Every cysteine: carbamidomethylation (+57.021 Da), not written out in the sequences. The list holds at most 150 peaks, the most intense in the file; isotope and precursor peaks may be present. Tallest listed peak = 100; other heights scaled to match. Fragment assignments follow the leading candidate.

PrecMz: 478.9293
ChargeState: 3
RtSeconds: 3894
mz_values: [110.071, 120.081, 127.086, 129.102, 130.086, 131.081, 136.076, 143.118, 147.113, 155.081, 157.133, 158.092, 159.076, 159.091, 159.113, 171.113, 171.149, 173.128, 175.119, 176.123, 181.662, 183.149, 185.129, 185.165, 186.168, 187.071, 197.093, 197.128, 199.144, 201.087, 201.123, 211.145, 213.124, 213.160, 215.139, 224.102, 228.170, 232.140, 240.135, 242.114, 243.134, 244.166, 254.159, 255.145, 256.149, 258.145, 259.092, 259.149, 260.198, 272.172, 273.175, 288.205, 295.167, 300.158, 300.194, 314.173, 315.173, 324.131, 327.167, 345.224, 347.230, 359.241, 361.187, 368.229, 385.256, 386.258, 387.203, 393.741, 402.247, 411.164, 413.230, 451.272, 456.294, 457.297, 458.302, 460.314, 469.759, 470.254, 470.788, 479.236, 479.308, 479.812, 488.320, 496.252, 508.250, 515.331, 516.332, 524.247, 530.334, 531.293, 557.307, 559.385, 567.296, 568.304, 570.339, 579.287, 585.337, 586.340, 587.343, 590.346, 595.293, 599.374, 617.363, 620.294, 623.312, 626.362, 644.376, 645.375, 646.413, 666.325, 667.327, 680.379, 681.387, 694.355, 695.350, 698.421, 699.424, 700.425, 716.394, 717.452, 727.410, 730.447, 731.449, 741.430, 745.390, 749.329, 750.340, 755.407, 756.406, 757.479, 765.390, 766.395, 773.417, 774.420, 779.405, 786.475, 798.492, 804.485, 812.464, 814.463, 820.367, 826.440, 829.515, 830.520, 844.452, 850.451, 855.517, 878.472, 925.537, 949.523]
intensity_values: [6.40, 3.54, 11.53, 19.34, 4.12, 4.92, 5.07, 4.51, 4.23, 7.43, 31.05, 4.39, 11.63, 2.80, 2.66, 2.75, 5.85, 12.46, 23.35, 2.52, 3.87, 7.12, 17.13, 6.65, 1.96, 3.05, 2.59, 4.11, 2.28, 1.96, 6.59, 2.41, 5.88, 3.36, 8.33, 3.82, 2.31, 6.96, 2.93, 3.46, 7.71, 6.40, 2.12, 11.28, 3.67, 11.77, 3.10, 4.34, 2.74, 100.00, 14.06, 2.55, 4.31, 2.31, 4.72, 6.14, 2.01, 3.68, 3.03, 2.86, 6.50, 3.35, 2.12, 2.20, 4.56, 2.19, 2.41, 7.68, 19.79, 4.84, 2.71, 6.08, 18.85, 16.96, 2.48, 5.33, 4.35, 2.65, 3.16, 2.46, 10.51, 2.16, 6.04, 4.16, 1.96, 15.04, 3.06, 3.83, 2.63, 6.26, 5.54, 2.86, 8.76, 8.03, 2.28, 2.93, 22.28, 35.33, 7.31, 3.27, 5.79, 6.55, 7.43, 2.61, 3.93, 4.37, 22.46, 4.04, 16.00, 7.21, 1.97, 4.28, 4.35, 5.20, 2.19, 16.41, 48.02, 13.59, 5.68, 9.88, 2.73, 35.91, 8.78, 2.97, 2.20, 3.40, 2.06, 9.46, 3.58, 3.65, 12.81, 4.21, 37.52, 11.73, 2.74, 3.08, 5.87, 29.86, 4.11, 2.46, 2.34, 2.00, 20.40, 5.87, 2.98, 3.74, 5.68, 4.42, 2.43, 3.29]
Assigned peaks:
* 175.12 = y1
* 272.17 = y2
* 387.20 = y3
* 557.31 = y5
* 741.43 = y7
* 812.46 = y8
* 925.54 = y9
* 623.31 = b6
* 694.36 = b7
* 765.39 = b8
* 878.47 = b9
* 949.52 = b10
* 158.09 = y1-NH3
* 254.16 = y2-H2O
* 255.15 = y2-NH3
* 159.11 = a2
* 110.07 = imm H
* 176.12 = y1 M+1
* 256.15 = y2-NH3 M+1
* 273.18 = y2 M+1
* 766.40 = b8 M+1
Best hit: VSGEHLAALAVDPR
Conf.: very high, 99%
Mods: none; Chemical formula: C62H103N19O20; Monoisotopic mass: 1433.7627 Da; Error: +2.4 ppm; Backbone bonds with an ion: 9 of 13; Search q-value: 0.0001; Protein match: Probable dehydrogenase/reductase (Rv0303, O07230); Protein positions: 247-260; Protein's organism: Mycobacterium tuberculosis; Stretches of unproven order: V1-H5
Probable second peptide in the scan: GPSASVLSLK, charge 2, m/z 479.78; its peaks: y1 147.11, b2 155.08, b3 242.11, y2 260.20, y3 347.23, y4 460.31, y5 559.39, y6 646.41, y7 717.45, y8 804.49

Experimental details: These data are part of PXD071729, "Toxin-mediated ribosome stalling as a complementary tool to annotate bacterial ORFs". The sample was obtained from Mycobacterium tuberculosis H37Rv. Peptides were produced with trypsin as the protease. Mass spectrometer used: Orbitrap Eclipse.